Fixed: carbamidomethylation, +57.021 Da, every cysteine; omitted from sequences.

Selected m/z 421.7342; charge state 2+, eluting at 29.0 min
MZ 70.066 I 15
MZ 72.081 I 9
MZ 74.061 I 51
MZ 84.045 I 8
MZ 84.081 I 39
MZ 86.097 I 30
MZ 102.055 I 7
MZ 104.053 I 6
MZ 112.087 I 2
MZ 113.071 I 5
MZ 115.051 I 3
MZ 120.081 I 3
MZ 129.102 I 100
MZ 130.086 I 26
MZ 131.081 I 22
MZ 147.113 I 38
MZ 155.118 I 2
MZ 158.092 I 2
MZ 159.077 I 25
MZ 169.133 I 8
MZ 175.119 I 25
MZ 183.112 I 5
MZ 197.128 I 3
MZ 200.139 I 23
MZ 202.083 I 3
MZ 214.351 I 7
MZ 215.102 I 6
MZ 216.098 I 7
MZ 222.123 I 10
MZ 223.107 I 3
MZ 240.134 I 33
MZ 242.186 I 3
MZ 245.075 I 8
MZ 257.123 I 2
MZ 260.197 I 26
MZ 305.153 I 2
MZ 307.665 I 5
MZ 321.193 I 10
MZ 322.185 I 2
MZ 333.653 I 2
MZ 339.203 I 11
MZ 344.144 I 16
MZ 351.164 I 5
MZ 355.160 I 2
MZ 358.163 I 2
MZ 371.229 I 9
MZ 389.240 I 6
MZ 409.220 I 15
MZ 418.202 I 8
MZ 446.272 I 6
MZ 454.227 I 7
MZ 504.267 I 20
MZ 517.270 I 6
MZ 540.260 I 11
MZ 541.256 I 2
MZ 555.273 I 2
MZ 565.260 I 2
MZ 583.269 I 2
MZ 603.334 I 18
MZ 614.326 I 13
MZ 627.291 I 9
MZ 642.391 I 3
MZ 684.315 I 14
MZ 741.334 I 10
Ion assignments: 129.102 [y1-H2O], 84.081 [Imm-K-NH3], 147.113 [y1], 240.134 [b2], 86.097 [Imm-L/I], 130.086 [y1-NH3], 260.197 [y2], 504.267 [y4], 603.334 [y5], 344.144 [internal VDE], 339.203 [b3], 321.193 [b3-H2O], 222.123 [b2-H2O], 371.229 [y3-H2O], 72.081 [Imm-V], 84.045 [a1], 454.227 [b4], 102.055 [Imm-E], 389.240 [y3], 223.107 [b2-NH3], 242.186 [y2-H2O], 583.269 [b5], 358.163 [internal DEL], 555.273 [a5], 565.260 [b5-H2O]
Sequence: [-17.0265]-QKVDELK (99%)
Mods: cyclisation to pyroglutamate on the N-terminus; Calculated monoisotopic mass: 841.4545 Da; Matched intensity: 56%; Bonds covered: 5 of 6; Neutral mass: 841.454 Da; Order taken from the database: Q1-K2
Probably co-isolated: TGGSMSFR, charge 2, m/z 421.69; its peaks: 159.077 [b2], 175.119 [y1], 216.098 [b3], 322.185 [y2], 409.220 [y3], 540.260 [y4], 627.291 [y5], 684.315 [y6], 741.334 [y7]

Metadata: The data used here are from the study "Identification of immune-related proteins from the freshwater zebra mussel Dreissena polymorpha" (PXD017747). Taxonomy: Dreissena polymorpha. Digestion protease: trypsin. Instrument | Q Exactive HF.